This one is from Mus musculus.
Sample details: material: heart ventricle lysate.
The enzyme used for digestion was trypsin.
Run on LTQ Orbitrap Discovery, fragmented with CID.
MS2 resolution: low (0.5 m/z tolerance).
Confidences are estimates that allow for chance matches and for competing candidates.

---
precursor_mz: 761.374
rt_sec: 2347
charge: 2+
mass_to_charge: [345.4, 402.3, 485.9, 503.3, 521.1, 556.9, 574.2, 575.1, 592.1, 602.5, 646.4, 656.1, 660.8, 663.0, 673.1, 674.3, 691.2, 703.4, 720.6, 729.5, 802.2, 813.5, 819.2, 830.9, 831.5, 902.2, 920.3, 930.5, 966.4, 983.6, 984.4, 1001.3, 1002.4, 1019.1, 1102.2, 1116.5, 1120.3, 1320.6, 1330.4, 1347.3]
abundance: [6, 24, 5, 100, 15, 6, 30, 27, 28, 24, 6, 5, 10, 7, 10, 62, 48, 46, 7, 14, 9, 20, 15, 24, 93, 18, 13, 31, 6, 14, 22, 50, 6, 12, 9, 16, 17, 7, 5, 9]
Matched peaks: [(345.4, "y3 +GLR"), (402.3, "y4 +G"), (503.3, "y5 +T"), (602.5, "y6 +V"), (703.4, "y7 +T"), (831.5, "y8 +Q"), (930.5, "y9 +V"), (1001.3, "y10 +A"), (1116.5, "y11 +D"), (1320.6, "y13 +GM[+15.9949]"), (660.8, "y13²⁺"), (521.1, "b5"), (592.1, "b6 +A"), (691.2, "b7 +V"), (819.2, "b8 +Q"), (920.3, "b9 +T"), (1120.3, "b11 +VT"), (1347.3, "b14 +GGL"), (813.5, "y8-H2O"), (983.6, "y10-H2O"), (984.4, "y10-NH3"), (574.2, "b6-H2O"), (673.1, "b7-H2O"), (802.2, "b8-NH3"), (902.2, "b9-H2O"), (1102.2, "b11-H2O"), (1330.4, "b14-NH3")]
Peptide: [+57.0215]-SGGM[+15.9949]DAVQTVTGGLR (65%); else another sequence or form (35%)